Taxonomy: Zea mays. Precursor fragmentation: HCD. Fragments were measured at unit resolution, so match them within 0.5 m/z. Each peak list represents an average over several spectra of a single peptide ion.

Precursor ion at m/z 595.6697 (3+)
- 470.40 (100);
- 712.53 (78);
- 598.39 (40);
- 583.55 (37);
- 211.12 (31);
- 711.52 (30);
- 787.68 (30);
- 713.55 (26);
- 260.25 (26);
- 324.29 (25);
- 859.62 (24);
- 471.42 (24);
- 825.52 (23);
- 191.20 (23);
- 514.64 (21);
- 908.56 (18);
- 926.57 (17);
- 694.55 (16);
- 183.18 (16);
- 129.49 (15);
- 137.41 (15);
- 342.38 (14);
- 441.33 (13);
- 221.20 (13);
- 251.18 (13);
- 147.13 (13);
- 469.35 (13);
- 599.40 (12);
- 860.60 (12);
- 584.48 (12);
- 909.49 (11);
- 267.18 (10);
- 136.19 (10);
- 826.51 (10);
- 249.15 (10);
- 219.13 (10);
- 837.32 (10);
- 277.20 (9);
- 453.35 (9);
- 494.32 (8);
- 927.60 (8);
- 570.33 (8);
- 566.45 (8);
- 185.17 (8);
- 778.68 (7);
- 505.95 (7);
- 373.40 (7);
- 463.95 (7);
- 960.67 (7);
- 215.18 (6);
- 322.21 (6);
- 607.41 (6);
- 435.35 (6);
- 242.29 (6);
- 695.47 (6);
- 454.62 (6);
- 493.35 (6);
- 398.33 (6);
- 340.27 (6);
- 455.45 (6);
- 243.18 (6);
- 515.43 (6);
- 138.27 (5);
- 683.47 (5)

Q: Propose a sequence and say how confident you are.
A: {"AFLHEINTFELPLLK": "99%"}

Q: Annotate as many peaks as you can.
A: 147.13: y1, 191.20: a2, 219.13: b2, 242.29: y2-H2O, 260.25: y2, 373.40: y3, 441.33: a4, 453.35: y4-NH3, 463.95: b8 2+, 469.35: b4, 470.40: y4, 471.42: y4 iso1, 566.45: y5-NH3, 583.55: y5, 584.48: y5 iso1, 598.39: b5, 599.40: b5 iso1, 683.47: a6, 694.55: y6-H2O, 711.52: b6, 712.53: y6, 713.55: y6 iso1, 825.52: b7, 826.51: b7 iso1, 859.62: y7, 860.60: y7 iso1, 908.56: b8-H2O, 909.49: b8-H2O iso1, 926.57: b8, 927.60: b8 iso1, 960.67: y8

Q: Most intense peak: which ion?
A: The identity of the m/z 470.40 peak is y4: the last 4 residues (PLLK), charge 1+.